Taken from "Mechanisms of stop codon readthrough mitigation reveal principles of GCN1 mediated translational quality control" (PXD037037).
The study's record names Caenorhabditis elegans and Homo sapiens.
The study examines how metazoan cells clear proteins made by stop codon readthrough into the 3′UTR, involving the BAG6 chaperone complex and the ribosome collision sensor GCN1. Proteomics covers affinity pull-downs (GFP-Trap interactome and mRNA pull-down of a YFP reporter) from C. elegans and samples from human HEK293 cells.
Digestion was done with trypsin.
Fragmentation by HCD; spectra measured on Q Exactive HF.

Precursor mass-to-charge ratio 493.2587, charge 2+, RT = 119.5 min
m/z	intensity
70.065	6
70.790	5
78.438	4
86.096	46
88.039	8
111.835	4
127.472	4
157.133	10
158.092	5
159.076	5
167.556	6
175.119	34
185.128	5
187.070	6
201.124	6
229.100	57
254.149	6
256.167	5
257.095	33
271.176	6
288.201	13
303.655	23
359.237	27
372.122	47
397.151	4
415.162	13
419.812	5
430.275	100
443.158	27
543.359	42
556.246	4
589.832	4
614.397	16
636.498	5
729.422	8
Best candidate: C[Pyro-carbamidomethyl]LDALAALR
Conf.: 0.75
Alternatives: another sequence or form (0.25)
Assigned peaks: 86.096 [immonium L/I], 88.039 [immonium D], 157.133 [internal AL-CO], 158.092 [y1-NH3], 159.076 [internal DA-CO], 175.119 [y1], 185.128 [internal AL], 187.070 [internal DA], 229.100 [a2], 256.167 [internal ALA], 257.095 [b2], 271.176 [y2-NH3], 288.201 [y2], 359.237 [y3], 372.122 [b3], 415.162 [a4], 430.275 [y4], 443.158 [b4], 543.359 [y5], 556.246 [b5], 614.397 [y6], 729.422 [y7]